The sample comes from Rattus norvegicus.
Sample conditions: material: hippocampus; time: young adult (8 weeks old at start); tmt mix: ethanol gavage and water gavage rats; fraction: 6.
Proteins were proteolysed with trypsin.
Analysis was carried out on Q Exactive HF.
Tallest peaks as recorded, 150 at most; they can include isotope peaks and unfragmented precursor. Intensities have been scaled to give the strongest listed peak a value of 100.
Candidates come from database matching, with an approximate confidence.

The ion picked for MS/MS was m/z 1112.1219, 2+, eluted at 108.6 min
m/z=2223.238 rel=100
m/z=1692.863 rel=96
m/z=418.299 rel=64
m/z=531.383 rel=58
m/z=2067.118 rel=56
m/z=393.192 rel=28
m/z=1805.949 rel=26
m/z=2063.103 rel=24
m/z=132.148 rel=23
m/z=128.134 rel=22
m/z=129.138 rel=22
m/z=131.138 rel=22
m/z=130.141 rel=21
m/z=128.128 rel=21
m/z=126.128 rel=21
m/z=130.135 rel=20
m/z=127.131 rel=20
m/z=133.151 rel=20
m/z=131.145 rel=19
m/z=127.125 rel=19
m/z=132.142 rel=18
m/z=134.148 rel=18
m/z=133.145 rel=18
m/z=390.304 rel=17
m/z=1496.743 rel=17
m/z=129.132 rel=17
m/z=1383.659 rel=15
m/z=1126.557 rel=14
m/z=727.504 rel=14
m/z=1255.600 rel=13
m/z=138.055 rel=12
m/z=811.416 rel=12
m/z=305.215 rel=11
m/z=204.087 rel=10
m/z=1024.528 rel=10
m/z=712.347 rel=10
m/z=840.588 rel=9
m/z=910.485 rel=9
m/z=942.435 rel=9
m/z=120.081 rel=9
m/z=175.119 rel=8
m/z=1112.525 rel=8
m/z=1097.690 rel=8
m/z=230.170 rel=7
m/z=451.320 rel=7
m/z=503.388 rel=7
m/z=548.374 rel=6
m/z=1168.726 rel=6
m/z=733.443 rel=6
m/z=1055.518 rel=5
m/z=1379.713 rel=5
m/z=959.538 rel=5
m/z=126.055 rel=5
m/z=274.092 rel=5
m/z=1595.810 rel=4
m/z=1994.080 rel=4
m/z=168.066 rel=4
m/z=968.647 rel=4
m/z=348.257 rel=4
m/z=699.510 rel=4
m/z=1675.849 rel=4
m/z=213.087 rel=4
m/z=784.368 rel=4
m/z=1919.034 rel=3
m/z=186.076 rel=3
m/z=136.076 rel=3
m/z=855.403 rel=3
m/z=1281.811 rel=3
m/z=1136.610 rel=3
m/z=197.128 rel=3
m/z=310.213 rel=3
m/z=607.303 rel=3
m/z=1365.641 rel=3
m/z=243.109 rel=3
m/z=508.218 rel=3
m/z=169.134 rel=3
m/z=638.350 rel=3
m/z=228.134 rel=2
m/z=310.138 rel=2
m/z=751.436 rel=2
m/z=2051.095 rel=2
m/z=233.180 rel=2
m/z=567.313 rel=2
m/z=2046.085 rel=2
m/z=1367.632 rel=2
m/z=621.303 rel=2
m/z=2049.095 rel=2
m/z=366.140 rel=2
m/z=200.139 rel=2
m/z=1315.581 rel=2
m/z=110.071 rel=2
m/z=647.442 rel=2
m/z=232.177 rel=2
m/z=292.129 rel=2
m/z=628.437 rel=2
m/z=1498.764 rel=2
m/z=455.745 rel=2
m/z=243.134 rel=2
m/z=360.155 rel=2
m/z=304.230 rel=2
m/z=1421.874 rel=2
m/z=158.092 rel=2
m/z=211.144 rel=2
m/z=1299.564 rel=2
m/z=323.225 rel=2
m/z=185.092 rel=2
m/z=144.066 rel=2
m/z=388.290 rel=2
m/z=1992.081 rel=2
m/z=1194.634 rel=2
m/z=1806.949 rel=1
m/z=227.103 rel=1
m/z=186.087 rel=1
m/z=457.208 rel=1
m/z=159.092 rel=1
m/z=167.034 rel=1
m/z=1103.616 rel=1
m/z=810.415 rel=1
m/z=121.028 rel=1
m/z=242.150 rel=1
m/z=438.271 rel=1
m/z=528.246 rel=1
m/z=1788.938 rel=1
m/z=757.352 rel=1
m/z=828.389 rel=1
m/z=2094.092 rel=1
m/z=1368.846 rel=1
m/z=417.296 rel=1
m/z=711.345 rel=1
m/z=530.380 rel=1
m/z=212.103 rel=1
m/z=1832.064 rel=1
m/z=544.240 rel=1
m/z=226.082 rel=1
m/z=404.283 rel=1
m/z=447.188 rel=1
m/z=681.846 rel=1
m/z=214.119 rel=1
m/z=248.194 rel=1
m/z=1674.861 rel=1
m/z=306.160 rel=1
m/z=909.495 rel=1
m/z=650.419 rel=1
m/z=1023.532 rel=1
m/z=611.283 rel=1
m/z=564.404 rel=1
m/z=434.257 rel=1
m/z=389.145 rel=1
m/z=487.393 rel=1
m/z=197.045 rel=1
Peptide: [TMTpro]-LLPVLQEALSAYLDSMR (99%)
PTMs: a TMTpro tag on the N-terminus
Molecular formula: C94[13C]7H168N22[15N]2O29S
Theoretical neutral mass: 2222.2305 Da
Bonds covered: 16 of 16
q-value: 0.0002
Source protein: Exopolyphosphatase PRUNE1 (Prune1, Q6AYG3)
Location: 351-367
Precursor neutral mass: 2222.229 Da
Residues whose order the peaks leave open: none
Fragment ions:
* 126.128 = reporter
* 127.125 = reporter
* 127.131 = reporter
* 128.128 = reporter
* 128.134 = reporter
* 129.132 = reporter
* 129.138 = reporter
* 130.135 = reporter
* 130.141 = reporter
* 131.138 = reporter
* 131.145 = reporter
* 132.142 = reporter
* 132.148 = reporter
* 133.145 = reporter
* 133.151 = reporter
* 134.148 = reporter
* 136.076 = Imm-Y
* 158.092 = y1-NH3
* 169.134 = internal PV-CO
* 175.119 = y1
* 197.128 = internal PV
* 211.144 = internal LP
* 242.150 = internal LQ
* 305.215 = intact tag
* 306.160 = y2
* 310.213 = internal LPV
* 390.304 = a1
* 393.192 = y3
* 418.299 = b1
* 438.271 = internal PVLQ
* 447.188 = internal LDSM
* 503.388 = a2
* 508.218 = y4
* 531.383 = b2
* 567.313 = internal PVLQE
* 621.303 = y5
* 628.437 = b3
* 638.350 = internal PVLQEA
* 699.510 = a4
* 727.504 = b4
* 784.368 = y6
* 840.588 = b5
* 855.403 = y7
* 942.435 = y8
* 968.647 = b6
* 1055.518 = y9
* 1097.690 = b7
* 1103.616 = precursor-NH3²⁺
* 1126.557 = y10
* 1168.726 = b8
* 1255.600 = y11
* 1281.811 = b9
* 1365.641 = y12-H2O
* 1368.846 = b10
* 1383.659 = y12
* 1421.874 = b11-H2O
* 1496.743 = y13
* 1595.810 = y14
* 1674.861 = y15-H2O
* 1675.849 = y15-NH3
* 1692.863 = y15
* 1805.949 = y16
* 1806.949 = y16 M+1
* 2223.238 = precursor